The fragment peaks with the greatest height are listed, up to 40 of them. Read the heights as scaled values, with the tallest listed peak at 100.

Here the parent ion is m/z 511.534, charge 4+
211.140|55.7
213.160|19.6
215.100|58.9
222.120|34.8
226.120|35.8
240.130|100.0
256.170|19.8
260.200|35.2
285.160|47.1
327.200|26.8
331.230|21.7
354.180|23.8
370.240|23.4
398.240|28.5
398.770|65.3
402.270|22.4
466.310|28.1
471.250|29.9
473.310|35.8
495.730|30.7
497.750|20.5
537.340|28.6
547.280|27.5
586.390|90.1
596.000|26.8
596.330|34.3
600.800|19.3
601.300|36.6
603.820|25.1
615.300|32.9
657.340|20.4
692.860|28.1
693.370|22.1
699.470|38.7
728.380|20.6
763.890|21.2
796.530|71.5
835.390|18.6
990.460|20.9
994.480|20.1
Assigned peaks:
mz,ion
260.200,y2 +LK
331.230,y3 +A
402.270,y4 +A
473.310,y5 +A
586.390,y6 +L
699.470,y7 +L
796.530,y8 +P
398.770,y8^2+
596.000,y16^3+
240.130,b2-18
615.300,b10-18^2+
327.200,a3
226.120,int(PQ)
354.180,int(PQQ)
537.340,int(PLLAAA)
596.330,y16^3+ isotope
Best candidate: EKPQQHNFTHPLLAAALK, 90%
Elemental formula: C93H147N27O25 | Intensity explained: 50% | Backbone bonds with an ion: 8 of 17 | Species: Rattus norvegicus

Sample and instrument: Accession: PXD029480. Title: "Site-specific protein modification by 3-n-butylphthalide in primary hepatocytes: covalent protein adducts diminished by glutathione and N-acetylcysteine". The analysed material came from Rattus norvegicus. Digested with trypsin. Run on Q Exactive HF-X.